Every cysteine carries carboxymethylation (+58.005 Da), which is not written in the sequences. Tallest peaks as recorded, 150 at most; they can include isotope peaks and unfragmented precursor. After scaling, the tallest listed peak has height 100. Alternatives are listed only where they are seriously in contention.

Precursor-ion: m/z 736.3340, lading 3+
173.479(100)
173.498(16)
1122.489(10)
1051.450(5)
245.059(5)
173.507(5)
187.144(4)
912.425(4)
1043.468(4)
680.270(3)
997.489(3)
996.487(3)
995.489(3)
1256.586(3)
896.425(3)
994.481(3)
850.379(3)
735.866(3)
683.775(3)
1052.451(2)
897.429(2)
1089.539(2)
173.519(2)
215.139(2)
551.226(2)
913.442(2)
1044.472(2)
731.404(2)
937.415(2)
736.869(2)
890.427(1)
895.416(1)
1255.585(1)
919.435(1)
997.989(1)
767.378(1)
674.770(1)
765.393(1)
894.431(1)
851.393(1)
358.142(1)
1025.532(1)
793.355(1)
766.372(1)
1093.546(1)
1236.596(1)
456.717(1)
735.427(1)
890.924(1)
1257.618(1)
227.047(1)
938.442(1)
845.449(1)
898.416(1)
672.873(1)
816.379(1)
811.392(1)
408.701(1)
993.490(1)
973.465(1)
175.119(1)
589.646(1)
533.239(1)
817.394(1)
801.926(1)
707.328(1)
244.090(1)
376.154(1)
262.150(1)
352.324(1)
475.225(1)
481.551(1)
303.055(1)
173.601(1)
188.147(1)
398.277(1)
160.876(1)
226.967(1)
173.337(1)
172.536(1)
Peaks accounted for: y1 +R (175.119) | y4 +SQC (551.226) | y5 +E (680.270) | y6 +I (793.355) | y7 +G (850.379) | y8 +S (937.415) | y10 +GG (1051.450) | b9 (912.425) | b9^2 (456.717) | b10 +M (1043.468) | b10+i (1044.472) | y10+i (1052.451)
Sequence: TAIHTAAMDMLGGSGIESQCR (90%)
Modifications: only the fixed ones
Mass error: -0.7 ppm
Measured neutral mass: 2205.980 Da

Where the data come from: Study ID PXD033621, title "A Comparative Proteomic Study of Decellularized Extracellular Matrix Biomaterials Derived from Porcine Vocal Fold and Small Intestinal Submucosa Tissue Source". The origin of the sample is Sus scrofa. Proteins were subjected to digestion with trypsin. MS/MS acquired on Orbitrap Fusion.